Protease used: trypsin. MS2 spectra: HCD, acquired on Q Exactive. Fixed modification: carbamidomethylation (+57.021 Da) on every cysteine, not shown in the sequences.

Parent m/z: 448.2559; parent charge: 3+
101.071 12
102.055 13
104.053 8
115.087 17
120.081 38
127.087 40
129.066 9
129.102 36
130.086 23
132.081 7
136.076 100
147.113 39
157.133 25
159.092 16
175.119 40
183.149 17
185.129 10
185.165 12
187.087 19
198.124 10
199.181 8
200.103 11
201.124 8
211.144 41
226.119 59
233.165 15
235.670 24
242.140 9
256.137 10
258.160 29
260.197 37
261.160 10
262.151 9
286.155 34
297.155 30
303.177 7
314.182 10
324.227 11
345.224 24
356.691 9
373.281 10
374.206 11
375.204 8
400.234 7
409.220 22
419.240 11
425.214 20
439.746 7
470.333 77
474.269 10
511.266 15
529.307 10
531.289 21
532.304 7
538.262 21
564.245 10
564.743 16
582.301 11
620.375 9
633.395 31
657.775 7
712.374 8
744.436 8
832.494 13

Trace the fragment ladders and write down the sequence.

The neutral mass calculated from the precursor m/z 448.2559 and charge 3+ is 1341.746 Da.

We read the y series from the C-terminus, starting from water plus a proton (19.018):
y1 147.113: +128.095 = K
y2 260.197: +113.084 = L/I
y3 373.281: +113.084 = L/I
y4 470.333: +97.052 = P
y5 633.395: +163.062 = Y
y7 832.494: +199.099 = possibly A + Q (order not shown)
From the last y ion up to MH+: 510.26 = an unassigned stretch

b series, read from the N-terminus, beginning at a proton (1.007):
b2 286.155: +285.148 = possibly E + R, or V + W (order not shown)
b4 511.266: +225.111 = possibly P + Q (order not shown)
b5 582.301: +71.035 = A

The complement of y 633.395 lies 128.06 from b 582.301: Q

Result: [285.148][225.111]AQYPLLK, incomplete where a mass is shown. Any L could be I.

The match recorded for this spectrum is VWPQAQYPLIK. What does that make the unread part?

- VW: calculated 285.148, observed 285.148
- PQ: calculated 225.111, observed 225.111
Its calculated mass is 1341.745 Da, and the precursor gives 1341.746.

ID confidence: very strong, 99%
Annotation: 101.071 [Imm-Q], 129.102 [y1-18], 130.086 [y1-17], 136.076 [Imm-Y], 147.113 [y1], 159.092 [Imm-W], 235.670 [y4^2+], 258.160 [a2], 260.197 [y2], 286.155 [b2], 297.155 [internal PQA], 324.227 [internal PLI], 373.281 [y3], 374.206 [internal YPL], 425.214 [internal PQAQ], 470.333 [y4], 511.266 [b4], 529.307 [y9^2+], 582.301 [b5], 633.395 [y5], 744.436 [y6-17], 832.494 [y7]